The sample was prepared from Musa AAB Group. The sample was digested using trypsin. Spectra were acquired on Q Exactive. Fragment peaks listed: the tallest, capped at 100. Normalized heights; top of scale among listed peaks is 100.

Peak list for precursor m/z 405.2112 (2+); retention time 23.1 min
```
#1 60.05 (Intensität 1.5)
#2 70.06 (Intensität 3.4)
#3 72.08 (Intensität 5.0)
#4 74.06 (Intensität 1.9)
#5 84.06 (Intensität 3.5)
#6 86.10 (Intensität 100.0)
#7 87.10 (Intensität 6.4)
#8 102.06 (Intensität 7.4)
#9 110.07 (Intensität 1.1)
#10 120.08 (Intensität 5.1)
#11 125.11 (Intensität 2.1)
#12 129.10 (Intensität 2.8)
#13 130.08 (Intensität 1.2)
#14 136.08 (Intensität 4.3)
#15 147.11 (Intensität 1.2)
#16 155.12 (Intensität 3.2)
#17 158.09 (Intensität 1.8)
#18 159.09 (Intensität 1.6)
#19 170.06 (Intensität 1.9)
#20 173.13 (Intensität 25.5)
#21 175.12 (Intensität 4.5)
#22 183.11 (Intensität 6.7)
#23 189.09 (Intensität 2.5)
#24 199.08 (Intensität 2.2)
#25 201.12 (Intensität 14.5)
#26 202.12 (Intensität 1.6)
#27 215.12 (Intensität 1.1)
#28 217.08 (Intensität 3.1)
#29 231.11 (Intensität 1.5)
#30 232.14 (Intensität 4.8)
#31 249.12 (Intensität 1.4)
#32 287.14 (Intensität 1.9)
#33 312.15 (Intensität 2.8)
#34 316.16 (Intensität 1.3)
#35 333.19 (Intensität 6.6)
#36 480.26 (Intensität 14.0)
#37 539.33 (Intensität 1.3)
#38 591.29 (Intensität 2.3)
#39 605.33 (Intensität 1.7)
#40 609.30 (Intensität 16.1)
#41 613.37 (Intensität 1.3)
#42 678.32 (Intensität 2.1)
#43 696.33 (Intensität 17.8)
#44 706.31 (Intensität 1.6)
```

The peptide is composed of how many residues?
7 residues.

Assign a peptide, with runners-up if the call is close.
  LSEFTGR (almost certain)

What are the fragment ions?
ion	m/z
y1	175.12
y2	232.14
y3	333.19
y4	480.26
y5	609.30
y6	696.33
b2	201.12
y1-NH3	158.09
y3-NH3	316.16
y5-H2O	591.29
y6-H2O	678.32
b2-H2O	183.11
b3-H2O	312.15
a2	173.13
int SE-CO	189.09
int SE	217.08
int FT-H2O	231.11
int FT	249.12
immonium S	60.05
immonium T	74.06
immonium L/I	86.10
immonium E	102.06
immonium F	120.08

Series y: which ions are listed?
y1, y2, y3, y4, y5 and y6.

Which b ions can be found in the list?
b2.

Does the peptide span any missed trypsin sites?
No missed cleavages.

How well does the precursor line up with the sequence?
The error is -0.1 ppm relative to the theoretical m/z of 405.2112.